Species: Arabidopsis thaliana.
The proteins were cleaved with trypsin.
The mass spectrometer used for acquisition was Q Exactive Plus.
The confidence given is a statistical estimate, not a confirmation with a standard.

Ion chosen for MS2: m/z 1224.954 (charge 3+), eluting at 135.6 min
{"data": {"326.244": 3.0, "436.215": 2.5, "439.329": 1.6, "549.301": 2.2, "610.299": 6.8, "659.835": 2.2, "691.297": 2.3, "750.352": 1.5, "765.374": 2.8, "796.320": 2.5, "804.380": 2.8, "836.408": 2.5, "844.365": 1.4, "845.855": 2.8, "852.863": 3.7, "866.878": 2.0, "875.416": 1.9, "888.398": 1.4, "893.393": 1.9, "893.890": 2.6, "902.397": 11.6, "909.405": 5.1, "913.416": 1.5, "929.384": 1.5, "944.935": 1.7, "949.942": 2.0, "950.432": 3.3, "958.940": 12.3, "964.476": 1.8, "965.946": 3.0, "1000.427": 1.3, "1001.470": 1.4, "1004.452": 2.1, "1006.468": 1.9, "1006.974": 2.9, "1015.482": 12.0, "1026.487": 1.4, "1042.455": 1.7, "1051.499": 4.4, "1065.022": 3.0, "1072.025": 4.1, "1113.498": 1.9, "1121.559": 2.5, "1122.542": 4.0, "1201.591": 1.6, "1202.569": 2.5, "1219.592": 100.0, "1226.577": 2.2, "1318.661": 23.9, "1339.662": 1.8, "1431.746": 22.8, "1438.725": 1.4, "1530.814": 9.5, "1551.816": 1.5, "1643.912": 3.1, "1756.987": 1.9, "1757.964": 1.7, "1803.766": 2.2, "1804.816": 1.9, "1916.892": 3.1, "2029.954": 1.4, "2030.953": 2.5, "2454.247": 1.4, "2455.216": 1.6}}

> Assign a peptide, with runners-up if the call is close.
  IVDESM[Oxidation]IAEYAQHNDAILLVIVPASQASEISSSR (confidence 0.99)

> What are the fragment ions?
y12 at 1219.592, y13 at 1318.661, y14 at 1431.746, b17 2+ at 958.940, b18 2+ at 1015.482, b16 2+ at 902.397, y15 at 1530.814, y12 2+ at 610.299, y10 at 1051.499, b19 2+ at 1072.025, y11 at 1122.542, b17-NH3 2+ at 950.432, y16 at 1643.912, LLV internal at 326.244, b18-NH3 2+ at 1006.974, b7 at 804.380, y7 at 765.374, b16-NH3 2+ at 893.890, y4 at 436.215, y12-NH3 at 1202.569, y8 at 836.408, b20 2+ at 1121.559, b18 M+1 at 2030.953, b6 at 691.297, y5 at 549.301, y13 2+ at 659.835, b9 at 1004.452, b17-H2O 2+ at 949.942, b15 2+ at 866.878, b18-H2O 2+ at 1006.468, b8 at 875.416, b16-H2O 2+ at 893.393, y17 at 1756.987, y9 at 964.476, ILLV internal at 439.329, y12-H2O at 1201.591, b18 at 2029.954, b22 at 2454.247